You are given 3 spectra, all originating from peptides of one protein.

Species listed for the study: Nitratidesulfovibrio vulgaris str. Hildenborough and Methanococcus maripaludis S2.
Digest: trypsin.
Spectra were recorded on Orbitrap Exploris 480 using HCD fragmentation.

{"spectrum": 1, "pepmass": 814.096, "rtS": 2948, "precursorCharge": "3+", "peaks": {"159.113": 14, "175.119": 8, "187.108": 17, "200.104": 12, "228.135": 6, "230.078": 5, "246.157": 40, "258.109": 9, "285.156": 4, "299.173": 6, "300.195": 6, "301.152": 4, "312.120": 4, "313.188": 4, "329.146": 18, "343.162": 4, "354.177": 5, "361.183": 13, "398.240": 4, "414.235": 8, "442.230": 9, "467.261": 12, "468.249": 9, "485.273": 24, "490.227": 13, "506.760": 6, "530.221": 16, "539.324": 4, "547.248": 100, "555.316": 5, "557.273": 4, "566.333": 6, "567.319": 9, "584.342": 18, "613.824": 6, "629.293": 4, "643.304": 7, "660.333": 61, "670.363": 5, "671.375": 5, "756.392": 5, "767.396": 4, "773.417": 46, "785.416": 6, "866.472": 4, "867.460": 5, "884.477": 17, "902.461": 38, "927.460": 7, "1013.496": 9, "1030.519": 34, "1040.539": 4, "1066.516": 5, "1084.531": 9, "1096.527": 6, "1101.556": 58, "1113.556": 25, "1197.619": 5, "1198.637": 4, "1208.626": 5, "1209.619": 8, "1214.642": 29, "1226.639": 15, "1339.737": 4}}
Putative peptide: SVLNAVSNVNDIIAQELIGEDAR
Reliability: secure, 99%
Peaks accounted for:
y1: 175.12
y2: 246.16
y3: 361.18
y4: 490.23
y5: 547.25
y6: 660.33
y7: 773.42
y8: 902.46
y9: 1030.52
y10: 1101.56
y11: 1214.64
b2: 187.11
b3: 300.20
b4: 414.24
b5: 485.27
b6: 584.34
b7: 671.38
b8: 785.42
b11: 1113.56
b12: 1226.64
b13: 1339.74
y5-NH3: 530.22
y6-NH3: 643.30
y7-NH3: 756.39
y9-NH3: 1013.50
y9-H2O 2+: 506.76
y10-NH3: 1084.53
y11-NH3: 1197.62
b5-H2O: 467.26
b5-NH3: 468.25
b6-H2O: 566.33
b6-NH3: 567.32
b9-H2O: 866.47
b9-NH3: 867.46
b11-NH3: 1096.53
b12-H2O: 1208.63
b12-NH3: 1209.62
a2: 159.11
a12: 1198.64
internal AQ: 200.10
internal LN: 228.14
internal ND: 230.08
internal QE: 258.11
internal NAV: 285.16
internal LNA: 299.17
internal VSN: 301.15
internal IAQ: 313.19
internal VND: 329.15
internal NDI: 343.16
internal VLNA: 398.24
internal VNDI: 442.23

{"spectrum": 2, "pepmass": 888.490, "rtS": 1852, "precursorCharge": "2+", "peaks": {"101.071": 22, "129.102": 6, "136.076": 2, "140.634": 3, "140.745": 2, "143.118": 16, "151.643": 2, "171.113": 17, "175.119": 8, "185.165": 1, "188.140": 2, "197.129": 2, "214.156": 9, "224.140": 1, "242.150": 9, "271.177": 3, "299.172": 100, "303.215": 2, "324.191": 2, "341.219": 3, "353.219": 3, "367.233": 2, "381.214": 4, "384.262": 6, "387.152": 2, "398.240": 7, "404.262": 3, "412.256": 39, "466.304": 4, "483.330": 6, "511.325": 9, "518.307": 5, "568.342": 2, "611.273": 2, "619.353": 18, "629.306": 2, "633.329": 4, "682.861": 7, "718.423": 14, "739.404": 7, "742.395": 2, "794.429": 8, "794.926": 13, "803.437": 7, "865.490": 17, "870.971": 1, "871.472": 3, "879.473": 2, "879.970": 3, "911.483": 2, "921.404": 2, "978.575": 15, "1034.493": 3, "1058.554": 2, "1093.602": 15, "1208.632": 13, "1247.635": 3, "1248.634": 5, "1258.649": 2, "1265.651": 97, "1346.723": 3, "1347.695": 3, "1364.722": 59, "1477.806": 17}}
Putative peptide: GIQIVGDDLFVTNTKR
Reliability: secure, 99%
Peaks accounted for:
y1: 175.12
y2: 303.22
y3: 404.26
y4: 518.31
y5: 619.35
y6: 718.42
y7: 865.49
y8: 978.58
y9: 1093.60
y10: 1208.63
y11: 1265.65
y11 2+: 633.33
y12: 1364.72
y12 2+: 682.86
y13: 1477.81
y13 2+: 739.40
y14 2+: 803.44
b2: 171.11
b3: 299.17
b4: 412.26
b5: 511.33
b6: 568.34
b9: 911.48
b10: 1058.55
y11-H2O: 1247.64
y11-NH3: 1248.63
y12-NH3: 1347.70
y14-H2O 2+: 794.43
y14-NH3 2+: 794.93
a2: 143.12
a3: 271.18
a4: 384.26
a5: 483.33
precursor-NH3 2+: 879.97
internal IQ-CO: 214.16
internal IQ: 242.15
internal QIV: 341.22
internal VGDD: 387.15
internal QIVG: 398.24
Q immonium: 101.07

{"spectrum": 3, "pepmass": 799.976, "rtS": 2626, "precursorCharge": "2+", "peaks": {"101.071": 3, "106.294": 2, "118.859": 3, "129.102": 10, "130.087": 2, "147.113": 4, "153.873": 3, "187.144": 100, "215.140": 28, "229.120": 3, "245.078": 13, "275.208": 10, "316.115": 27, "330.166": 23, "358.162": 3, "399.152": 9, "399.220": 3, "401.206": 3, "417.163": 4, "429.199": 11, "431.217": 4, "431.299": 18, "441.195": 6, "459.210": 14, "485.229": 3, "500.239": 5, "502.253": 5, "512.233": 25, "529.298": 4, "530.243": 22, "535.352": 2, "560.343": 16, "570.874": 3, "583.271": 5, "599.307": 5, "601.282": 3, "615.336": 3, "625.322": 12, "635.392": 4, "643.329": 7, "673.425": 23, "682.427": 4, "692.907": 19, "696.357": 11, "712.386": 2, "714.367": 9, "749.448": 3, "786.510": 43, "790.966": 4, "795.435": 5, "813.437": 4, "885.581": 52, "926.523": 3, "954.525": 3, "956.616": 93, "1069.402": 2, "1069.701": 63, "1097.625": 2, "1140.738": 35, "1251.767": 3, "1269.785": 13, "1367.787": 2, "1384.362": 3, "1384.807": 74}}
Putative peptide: TIDEALAVLLEGVKK
Reliability: secure, 99%
Peaks accounted for:
y1: 147.11
y2: 275.21
y4: 431.30
y5: 560.34
y6: 673.43
y7: 786.51
y8: 885.58
y9: 956.62
y10: 1069.70
y10 2+: 535.35
y11: 1140.74
y11 2+: 570.87
y12: 1269.79
y12 2+: 635.39
y13: 1384.81
y13 2+: 692.91
y14 2+: 749.45
b2: 215.14
b3: 330.17
b4: 459.21
b5: 530.24
b6: 643.33
b7: 714.37
b8: 813.44
b9: 926.52
y1-H2O: 129.10
y1-NH3: 130.09
y12-H2O: 1251.77
y13-NH3: 1367.79
b4-H2O: 441.20
b5-H2O: 512.23
b6-H2O: 625.32
b7-H2O: 696.36
a2: 187.14
a4: 431.22
a5: 502.25
a6: 615.34
precursor-H2O 2+: 790.97
internal ID: 229.12
internal DE: 245.08
internal DEA: 316.12
internal IDE: 358.16
internal IDEA: 429.20

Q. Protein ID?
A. Enolase (eno, Q6M075, Methanococcus maripaludis).

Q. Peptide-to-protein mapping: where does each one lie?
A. SVLNAVSNVNDIIAQELIGEDAR (65-87), TIDEALAVLLEGVKK (218-232), GIQIVGDDLFVTNTKR (307-322).

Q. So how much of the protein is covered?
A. They account for 54 of the protein's 426 residues (13%).